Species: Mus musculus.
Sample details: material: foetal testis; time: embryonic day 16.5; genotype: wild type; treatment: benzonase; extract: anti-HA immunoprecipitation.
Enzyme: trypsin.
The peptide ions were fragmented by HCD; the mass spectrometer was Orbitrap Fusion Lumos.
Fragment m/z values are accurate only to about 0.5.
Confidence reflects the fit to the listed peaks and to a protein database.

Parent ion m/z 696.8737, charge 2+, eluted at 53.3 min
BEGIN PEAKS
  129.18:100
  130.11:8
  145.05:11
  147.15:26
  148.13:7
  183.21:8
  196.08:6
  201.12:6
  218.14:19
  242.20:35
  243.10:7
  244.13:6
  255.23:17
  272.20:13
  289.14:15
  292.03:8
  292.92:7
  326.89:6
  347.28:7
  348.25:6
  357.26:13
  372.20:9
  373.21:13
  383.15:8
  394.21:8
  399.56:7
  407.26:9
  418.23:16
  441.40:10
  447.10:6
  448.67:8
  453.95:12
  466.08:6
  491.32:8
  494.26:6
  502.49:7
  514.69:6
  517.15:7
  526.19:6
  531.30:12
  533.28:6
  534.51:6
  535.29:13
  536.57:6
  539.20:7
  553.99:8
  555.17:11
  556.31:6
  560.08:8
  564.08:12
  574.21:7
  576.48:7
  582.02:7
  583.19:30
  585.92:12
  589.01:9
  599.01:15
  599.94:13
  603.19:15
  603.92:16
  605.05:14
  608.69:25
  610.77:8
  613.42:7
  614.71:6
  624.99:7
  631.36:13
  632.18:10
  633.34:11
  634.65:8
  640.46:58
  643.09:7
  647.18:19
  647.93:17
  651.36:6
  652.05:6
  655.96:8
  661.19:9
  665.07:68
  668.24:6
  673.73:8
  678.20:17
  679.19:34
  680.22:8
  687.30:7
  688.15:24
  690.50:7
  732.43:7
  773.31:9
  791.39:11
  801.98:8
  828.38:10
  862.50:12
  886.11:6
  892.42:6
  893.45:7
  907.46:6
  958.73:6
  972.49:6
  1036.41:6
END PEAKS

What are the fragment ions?
129.18 y1-H2O | 147.15 y1 | 201.12 y2-NH3 | 218.14 y2 | 242.20 b2 | 272.20 y3-NH3 | 289.14 y3 | 357.26 b3 | 418.23 y4 | 531.30 y5 | 640.46 y12^2+ | 688.15 precursor-H2O^2+ | 732.43 b7-NH3 | 791.39 y7 | 862.50 b8 | 892.42 y8

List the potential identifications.
* LKDGSTM[+15.9949]LIEAAK (firm, 99%)

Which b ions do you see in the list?
b2, b3 and b8.

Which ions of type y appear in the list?
y1, y2, y3, y4, y5, y7, y8 and y12.

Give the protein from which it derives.
Ankyrin repeat domain-containing protein 17 (Ankrd17, Q99NH0), residues 690 to 702; it is shared, with other genes numbering 2.

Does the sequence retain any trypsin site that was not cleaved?
Total missed: 1 (after K2).